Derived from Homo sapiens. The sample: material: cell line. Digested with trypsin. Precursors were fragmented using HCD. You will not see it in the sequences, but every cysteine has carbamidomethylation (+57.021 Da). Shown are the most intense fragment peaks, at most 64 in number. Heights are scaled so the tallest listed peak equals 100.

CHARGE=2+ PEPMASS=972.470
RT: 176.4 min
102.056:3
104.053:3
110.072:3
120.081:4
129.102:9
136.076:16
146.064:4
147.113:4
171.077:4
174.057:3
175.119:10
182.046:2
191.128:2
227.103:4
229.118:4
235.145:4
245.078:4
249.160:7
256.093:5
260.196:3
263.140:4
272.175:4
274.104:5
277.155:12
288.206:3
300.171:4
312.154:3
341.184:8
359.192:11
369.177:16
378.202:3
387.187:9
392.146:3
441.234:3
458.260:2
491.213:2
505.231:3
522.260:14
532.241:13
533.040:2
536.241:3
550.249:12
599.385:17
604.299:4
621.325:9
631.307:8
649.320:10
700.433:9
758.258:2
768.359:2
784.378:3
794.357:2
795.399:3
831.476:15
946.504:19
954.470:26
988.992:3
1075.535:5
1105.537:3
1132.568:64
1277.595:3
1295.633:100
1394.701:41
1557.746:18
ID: GN[Deamidated]TLYVYGEDMTPTLLR, probability 90%
Elemental formula: C86H134N20O29S
Protein: Negative elongation factor E (NELFE, P18615)
Location: 261-277
Protein's organism: Homo sapiens
Measured neutral mass: 1942.925 Da
Explained peaks:
m/z 102.056: E immonium
m/z 104.053: M immonium
m/z 136.076: Y immonium
m/z 175.119: y1
m/z 235.145: internal-YV-CO
m/z 245.078: internal-ED
m/z 249.160: internal-LY-CO
m/z 256.093: b3-H2O
m/z 263.140: internal-YV
m/z 274.104: b3
m/z 277.155: internal-LY
m/z 288.206: y2
m/z 359.192: a4
m/z 369.177: b4-H2O
m/z 378.202: internal-TLY
m/z 387.187: b4
m/z 522.260: a5
m/z 532.241: b5-H2O
m/z 550.249: b5
m/z 599.385: y5
m/z 621.325: a6
m/z 631.307: b6-H2O
m/z 649.320: b6
m/z 700.433: y6
m/z 831.476: y7
m/z 946.504: y8
m/z 1132.568: y10
m/z 1295.633: y11
m/z 1394.701: y12